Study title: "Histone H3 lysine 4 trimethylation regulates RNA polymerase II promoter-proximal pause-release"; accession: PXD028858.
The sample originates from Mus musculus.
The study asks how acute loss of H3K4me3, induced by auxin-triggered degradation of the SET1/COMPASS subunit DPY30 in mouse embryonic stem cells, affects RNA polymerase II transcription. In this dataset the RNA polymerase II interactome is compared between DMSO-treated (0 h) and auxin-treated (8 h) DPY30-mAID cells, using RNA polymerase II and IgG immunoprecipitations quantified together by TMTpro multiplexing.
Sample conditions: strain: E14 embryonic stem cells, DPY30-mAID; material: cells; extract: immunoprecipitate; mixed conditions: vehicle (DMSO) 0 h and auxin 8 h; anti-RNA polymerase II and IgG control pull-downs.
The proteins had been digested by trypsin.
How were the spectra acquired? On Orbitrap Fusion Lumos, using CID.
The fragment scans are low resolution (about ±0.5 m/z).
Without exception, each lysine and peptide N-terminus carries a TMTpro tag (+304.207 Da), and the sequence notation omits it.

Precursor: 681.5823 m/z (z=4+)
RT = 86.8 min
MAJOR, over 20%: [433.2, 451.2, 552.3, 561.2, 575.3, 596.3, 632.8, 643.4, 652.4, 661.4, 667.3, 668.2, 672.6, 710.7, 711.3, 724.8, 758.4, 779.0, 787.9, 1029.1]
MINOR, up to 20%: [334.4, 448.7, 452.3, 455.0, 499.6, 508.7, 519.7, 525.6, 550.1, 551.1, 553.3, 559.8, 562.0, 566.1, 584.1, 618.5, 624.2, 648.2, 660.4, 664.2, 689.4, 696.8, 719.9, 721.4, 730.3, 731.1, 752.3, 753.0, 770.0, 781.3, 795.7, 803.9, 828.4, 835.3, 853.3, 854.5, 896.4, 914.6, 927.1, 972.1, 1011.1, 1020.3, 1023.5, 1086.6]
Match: QYANDN(-nh3)GVDGVWTYDDATK, probability 70%
Ions assigned: 451.2 = y1, 552.3 = y2, 853.3 = y5, 508.7 = y6++, 730.3 = y10++, 787.9 = y11++, 914.6 = y14++, 972.1 = y15++, 1029.1 = y16++, 433.2 = b1, 596.3 = b2, 667.3 = b3, 781.3 = b4, 896.4 = b5, 575.3 = b8++, 632.8 = b9++, 661.4 = b10++, 710.7 = b11++, 803.9 = b12++, 854.5 = b13++, 1086.6 = b17++, 835.3 = y5-H2O, 828.4 = y12-H2O++, 652.4 = b10-H2O++ or y8++, 452.3 = y1 isotope, 553.3 = y2 isotope